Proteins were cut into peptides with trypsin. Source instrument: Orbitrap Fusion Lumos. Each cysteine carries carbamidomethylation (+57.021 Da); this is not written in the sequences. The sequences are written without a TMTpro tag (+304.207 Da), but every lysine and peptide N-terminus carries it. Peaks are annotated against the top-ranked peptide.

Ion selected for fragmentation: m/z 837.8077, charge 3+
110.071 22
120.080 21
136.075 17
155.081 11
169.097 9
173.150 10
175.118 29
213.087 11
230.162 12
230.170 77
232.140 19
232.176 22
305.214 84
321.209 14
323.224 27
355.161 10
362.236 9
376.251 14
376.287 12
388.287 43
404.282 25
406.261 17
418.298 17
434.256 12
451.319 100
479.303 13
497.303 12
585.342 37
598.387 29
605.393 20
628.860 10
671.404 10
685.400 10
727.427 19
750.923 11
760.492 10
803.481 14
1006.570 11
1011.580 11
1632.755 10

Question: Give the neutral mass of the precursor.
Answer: Take the m/z, subtract 1.00728, multiply what remains by 3, and you get 2510.401 Da.

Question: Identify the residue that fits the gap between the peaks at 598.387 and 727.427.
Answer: The spacing comes out at 129.040. That corresponds to glutamate (E), residue mass 129.043.

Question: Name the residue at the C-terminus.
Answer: Lysine, written K.

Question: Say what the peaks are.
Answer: {"y1 +K": 451.319, "y2 +F": 598.387, "y3 +E": 727.427, "y6 +GNL": 1011.580, "b1 +G": 362.236, "b3++ +YK": 479.303, "b5++ +PD": 585.342, "b6++ +S": 628.860, "b7++ +I": 685.400, "b8++ +M": 750.923, "a2": 497.303, "Imm-F": 120.080, "Imm-Y": 136.075, "cleaved tag": 305.214}

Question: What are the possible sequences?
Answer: GYKPDSIMGNLEFK - secure, 99%

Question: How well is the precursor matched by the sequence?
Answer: The calculated m/z is 837.8081, so the error is -0.5 ppm.

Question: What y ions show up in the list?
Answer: y1, y2, y3 and y6.

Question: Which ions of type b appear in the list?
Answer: b1, b3, b5, b6, b7 and b8.

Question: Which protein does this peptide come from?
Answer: ATP-dependent translocase ABCB1 (Abcb1b, P06795), residues 381 to 394.